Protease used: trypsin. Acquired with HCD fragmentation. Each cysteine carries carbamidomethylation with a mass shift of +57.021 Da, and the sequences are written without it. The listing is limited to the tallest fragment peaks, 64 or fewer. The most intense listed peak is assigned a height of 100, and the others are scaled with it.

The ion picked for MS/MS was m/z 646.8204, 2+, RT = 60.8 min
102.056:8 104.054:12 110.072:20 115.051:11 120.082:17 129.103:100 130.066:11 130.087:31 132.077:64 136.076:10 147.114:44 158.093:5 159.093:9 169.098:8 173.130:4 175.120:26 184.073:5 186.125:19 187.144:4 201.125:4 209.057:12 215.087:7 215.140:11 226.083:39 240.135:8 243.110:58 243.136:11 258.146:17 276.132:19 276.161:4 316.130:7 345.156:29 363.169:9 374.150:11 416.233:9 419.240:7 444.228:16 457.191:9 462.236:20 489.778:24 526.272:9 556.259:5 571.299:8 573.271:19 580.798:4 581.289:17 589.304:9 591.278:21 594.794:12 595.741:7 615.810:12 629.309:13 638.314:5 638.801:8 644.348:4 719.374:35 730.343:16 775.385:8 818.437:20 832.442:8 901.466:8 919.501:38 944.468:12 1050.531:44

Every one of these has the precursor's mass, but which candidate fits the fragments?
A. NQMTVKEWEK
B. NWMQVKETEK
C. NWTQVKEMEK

Option: A; peptide: NQMTVKEWEK.

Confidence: 99%
Fragment assignments: 102.06 [E immonium] | 104.05 [M immonium] | 129.10 [y1-H2O] | 130.09 [y1-NH3] | 147.11 [y1] | 159.09 [W immonium] | 173.13 [int(TV-CO)] | 201.13 [int(TV)] | 226.08 [b2-NH3] | 243.11 [b2] | 258.15 [y2-H2O] | 276.16 [y2] | 316.13 [int(EW)] | 374.15 [b3] | 444.23 [y3-H2O] | 457.19 [b4-H2O] | 462.24 [y3] | 556.26 [b5-H2O] | 573.27 [y4-H2O] | 580.80 [y9-H2O^2+] | 581.29 [y9-NH3^2+] | 591.28 [y4] | 638.31 [precursor-NH3^2+] | 719.37 [y5] | 818.44 [y6] | 919.50 [y7] | 1050.53 [y8]